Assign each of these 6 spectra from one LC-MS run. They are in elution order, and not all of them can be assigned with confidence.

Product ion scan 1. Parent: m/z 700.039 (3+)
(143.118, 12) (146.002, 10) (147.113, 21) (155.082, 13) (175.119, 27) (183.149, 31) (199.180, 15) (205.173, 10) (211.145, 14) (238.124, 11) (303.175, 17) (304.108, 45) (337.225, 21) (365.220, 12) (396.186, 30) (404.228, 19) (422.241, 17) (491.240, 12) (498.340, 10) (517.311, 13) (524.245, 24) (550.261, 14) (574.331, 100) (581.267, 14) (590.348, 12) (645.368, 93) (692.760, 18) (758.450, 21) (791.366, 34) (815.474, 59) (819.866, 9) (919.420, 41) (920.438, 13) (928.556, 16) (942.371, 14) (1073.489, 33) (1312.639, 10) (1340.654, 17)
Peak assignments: {"175.119": "y1+", "303.175": "y3+", "404.228": "y4+", "517.311": "y5+", "574.331": "y6+", "645.368": "y7+", "758.450": "y8+", "815.474": "y9+", "928.556": "y10+", "590.348": "y13++", "396.186": "b5+", "524.245": "b6+", "581.267": "b7+", "791.366": "b9+", "919.420": "b11+", "1073.489": "b13+", "1340.654": "b16+", "155.082": "internal GP", "183.149": "internal PL-CO", "211.145": "internal PL", "365.220": "internal PGPL", "422.241": "internal PGPLG", "550.261": "internal P(+15.99)GPQGP"}
Sequence: GAP(+15.99)GPQGPP(+15.99)GAPGPLGIAGLTGAR
Reliability: 0.65
Alternatives: something unlisted - 0.35

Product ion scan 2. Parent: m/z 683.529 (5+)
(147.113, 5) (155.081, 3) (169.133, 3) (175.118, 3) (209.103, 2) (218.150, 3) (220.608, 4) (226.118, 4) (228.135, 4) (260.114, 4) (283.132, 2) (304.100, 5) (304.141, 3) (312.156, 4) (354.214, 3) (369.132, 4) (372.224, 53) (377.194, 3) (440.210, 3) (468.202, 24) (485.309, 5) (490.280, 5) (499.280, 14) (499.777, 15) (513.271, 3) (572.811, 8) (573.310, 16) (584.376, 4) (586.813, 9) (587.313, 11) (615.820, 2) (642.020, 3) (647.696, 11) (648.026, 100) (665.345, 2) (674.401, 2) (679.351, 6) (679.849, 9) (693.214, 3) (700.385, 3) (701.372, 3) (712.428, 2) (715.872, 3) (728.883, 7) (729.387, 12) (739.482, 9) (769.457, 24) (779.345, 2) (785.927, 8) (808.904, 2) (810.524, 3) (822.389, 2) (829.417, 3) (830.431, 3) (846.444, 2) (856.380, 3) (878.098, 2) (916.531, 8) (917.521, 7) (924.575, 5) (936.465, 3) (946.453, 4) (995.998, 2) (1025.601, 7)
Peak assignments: {"175.118": "y1+", "490.280": "y4+", "674.401": "y6+", "715.872": "y12++", "808.904": "y14++", "946.453": "y17++", "995.998": "y18++", "878.098": "y23+++", "209.103": "b2+", "369.132": "b3+", "468.202": "b4+", "283.132": "b5++", "779.345": "b7+"}
Sequence: HAC(+57.02)VPVDFEEVHVSSTADEEDIRNAIMAIR picked at isotope +3
Reliability: 0.90
Alternatives: none

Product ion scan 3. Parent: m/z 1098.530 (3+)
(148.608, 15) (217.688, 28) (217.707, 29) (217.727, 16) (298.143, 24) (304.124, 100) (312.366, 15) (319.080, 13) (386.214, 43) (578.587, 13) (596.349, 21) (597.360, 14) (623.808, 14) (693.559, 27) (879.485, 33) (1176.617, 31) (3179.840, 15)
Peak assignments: {"386.214": "y4+", "596.349": "y6+", "879.485": "y8+", "1176.617": "y11+"}
Sequence: FAEDTLLLPREDGESEEGQPEAPWPLPGGR picked at isotope +1
Reliability: 0.60
Alternatives: something unlisted - 0.40

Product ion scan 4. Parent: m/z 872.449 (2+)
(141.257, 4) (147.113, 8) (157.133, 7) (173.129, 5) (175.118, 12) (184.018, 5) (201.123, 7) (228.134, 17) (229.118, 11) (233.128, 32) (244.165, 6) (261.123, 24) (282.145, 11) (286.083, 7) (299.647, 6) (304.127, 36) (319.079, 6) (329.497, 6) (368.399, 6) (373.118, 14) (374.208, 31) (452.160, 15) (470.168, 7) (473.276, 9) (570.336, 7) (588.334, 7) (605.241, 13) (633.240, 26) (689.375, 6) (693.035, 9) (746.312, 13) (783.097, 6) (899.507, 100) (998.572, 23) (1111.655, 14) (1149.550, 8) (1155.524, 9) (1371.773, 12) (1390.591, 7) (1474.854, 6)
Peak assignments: {"175.118": "y1+", "588.334": "y4+", "689.375": "y5+", "899.507": "y7+", "998.572": "y8+", "1111.655": "y9+", "1371.773": "y11+", "286.083": "b3+", "373.118": "b4+", "470.168": "b5+", "633.240": "b6+", "746.312": "b7+", "452.160": "b5-H2O+", "605.241": "a6+", "233.128": "internal PY-CO", "261.123": "internal PY", "374.208": "internal PYL", "473.276": "internal PYLV"}
Sequence: C(+39.99)AASPYLVPLTLHYR
Reliability: 0.70
Alternatives: something unlisted - 0.30

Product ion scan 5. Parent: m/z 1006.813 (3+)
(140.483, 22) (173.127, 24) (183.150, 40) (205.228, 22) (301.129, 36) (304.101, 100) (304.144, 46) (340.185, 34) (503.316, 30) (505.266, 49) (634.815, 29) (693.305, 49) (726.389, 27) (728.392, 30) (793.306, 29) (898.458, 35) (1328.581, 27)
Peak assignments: {"503.316": "y5+", "301.129": "b2+", "726.389": "b6+", "898.458": "b8+", "1328.581": "b12+"}
Sequence: HYLQLAGDGDEELNNC(+57.02)TAVDWLTLAAK picked at isotope +1
Reliability: 0.50
Alternatives: HYLQLAGDGDEELN(+0.98)NC(+57.02)TAVDWLTLAAK - 0.05; HYLQLAGDGDEELNN(+0.98)C(+57.02)TAVDWLTLAAK - 0.05; something unlisted - 0.40
The 1 Da shift has two readings: isotope or deamidation.

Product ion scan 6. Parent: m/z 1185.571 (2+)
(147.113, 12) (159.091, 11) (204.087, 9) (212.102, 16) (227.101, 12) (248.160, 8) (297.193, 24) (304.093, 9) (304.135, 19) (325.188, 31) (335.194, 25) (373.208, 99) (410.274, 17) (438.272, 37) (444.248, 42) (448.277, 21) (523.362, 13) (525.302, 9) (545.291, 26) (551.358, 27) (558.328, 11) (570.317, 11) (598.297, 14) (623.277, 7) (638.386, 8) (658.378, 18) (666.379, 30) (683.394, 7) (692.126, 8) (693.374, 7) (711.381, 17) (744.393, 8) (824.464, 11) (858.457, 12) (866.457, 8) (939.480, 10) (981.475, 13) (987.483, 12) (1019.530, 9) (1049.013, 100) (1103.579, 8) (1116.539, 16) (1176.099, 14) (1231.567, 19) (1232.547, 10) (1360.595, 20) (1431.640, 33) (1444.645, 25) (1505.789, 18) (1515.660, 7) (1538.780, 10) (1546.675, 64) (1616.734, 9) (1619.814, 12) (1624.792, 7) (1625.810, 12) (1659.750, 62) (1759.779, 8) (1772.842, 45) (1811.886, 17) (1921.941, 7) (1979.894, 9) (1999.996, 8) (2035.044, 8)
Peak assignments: {"147.113": "y1+", "373.208": "y3+", "444.248": "y4+", "545.291": "y5+", "658.378": "y6+", "858.457": "y8+", "1116.539": "y10+", "1231.567": "y11+", "1360.595": "y12+", "1431.640": "y13+", "1546.675": "y14+", "1659.750": "y15+", "1772.842": "y16+", "1049.013": "y20++", "598.297": "b6+", "711.381": "b7+", "824.464": "b8+", "939.480": "b9+", "693.374": "b7-H2O+", "212.102": "internal PGG", "227.101": "internal PE", "325.188": "internal PGGL", "438.272": "internal PGGLL", "551.358": "internal PGGLLL", "159.091": "immonium W"}
Sequence: WSPGGLLLDAEDEEAELTAPEK
Reliability: 0.75
Alternatives: something unlisted - 0.25

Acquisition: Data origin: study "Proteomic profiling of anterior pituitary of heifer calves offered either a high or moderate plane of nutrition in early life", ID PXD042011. Species sampled: Bos taurus. Frozen pituitary tissue was bead-homogenised and the protein extracted, then digested with the PreOmics iST kit. Label-free LC-MS/MS used an M-Class UPLC coupled to a Q Exactive HF-X in random order. Proteins were quantified with MaxQuant. The proteins had been digested by trypsin. Frag. method: HCD.